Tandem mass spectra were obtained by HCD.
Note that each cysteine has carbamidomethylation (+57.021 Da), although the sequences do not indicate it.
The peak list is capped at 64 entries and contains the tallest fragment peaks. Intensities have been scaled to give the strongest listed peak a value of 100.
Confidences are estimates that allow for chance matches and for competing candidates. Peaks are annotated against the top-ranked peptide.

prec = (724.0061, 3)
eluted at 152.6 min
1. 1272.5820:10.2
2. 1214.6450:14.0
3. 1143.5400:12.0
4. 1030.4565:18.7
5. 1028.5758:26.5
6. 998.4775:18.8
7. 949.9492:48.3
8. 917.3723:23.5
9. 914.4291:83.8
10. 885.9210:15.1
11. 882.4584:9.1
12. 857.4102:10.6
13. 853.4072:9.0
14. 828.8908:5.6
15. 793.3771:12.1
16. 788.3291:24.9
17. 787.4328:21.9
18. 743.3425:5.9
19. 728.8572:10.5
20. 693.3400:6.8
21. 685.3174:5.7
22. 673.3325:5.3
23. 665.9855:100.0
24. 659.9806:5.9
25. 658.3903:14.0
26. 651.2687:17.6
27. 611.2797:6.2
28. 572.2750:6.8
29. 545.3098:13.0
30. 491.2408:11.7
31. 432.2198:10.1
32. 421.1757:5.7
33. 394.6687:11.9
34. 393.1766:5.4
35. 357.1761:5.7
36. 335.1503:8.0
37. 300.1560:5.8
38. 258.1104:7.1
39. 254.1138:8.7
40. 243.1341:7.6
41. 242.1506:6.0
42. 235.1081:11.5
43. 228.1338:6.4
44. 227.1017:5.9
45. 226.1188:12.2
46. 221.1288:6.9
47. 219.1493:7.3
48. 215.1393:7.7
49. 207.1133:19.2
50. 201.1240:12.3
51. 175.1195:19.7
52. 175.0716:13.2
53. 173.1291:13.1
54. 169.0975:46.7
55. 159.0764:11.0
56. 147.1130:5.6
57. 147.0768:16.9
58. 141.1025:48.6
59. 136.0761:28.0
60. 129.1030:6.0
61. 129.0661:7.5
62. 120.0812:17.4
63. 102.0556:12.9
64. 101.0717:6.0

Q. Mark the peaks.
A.
mz,ion
175.1195,y1
335.1503,y2
491.2408,y4
651.2687,y5
788.3291,y6
394.6687,y6^2
917.3723,y7
1030.4565,y8
1143.5400,y9
572.2750,y9^2
1272.5820,y10
693.3400,y11^2
728.8572,y12^2
793.3771,y13^2
828.8908,y14^2
857.4102,y15^2
885.9210,y16^2
914.4291,y17^2
949.9492,y18^2
998.4775,y19^2
665.9855,y19^3
175.0716,b2
254.1138,b3-H2O
147.0768,a2
101.0717,AG-CO internal
129.0661,AG internal
141.1025,PA-CO internal
169.0975,PA internal
215.1393,LE-CO internal
226.1188,PAG internal
243.1341,LE internal
258.1104,GAE internal
102.0556,Imm-E

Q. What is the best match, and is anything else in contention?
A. SSPAGGGAEALELLEHCGVCR [99%]